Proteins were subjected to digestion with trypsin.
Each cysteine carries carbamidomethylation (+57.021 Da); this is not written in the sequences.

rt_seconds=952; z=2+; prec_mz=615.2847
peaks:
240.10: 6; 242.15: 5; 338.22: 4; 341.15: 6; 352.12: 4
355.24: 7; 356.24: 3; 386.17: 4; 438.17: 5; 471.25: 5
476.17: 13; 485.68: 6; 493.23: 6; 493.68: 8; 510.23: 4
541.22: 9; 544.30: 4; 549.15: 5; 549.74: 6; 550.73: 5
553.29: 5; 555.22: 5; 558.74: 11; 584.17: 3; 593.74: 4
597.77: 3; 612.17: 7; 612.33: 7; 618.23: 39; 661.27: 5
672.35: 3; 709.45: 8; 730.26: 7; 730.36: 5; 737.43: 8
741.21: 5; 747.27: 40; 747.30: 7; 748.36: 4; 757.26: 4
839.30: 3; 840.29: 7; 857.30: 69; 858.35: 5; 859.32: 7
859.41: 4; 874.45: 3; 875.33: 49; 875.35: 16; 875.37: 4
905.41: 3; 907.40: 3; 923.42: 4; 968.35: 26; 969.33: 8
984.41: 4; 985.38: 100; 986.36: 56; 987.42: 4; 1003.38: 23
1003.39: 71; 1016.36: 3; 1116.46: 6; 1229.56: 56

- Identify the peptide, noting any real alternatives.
  IIQQEY(+79.97)EAR
Match confidence: very strong

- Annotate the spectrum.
  int(IQ) = 242.15 | b3 = 355.24 | int(QQE) = 386.17 | y6 2+ = 438.17 | y7-NH3 2+ = 493.68 | y8-H2O 2+ = 549.74 | y8 2+ = 558.74 | b5 = 612.33 | y4 = 618.23 | y5-NH3 = 730.26 | y5 = 747.27 | y6 = 875.33 | b7 = 984.41 | y7-H2O = 985.38 | y7-NH3 = 986.36 | y7 = 1003.39 | y8 = 1116.46 | prec = 1229.56

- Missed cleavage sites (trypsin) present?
  Missed sites: 0.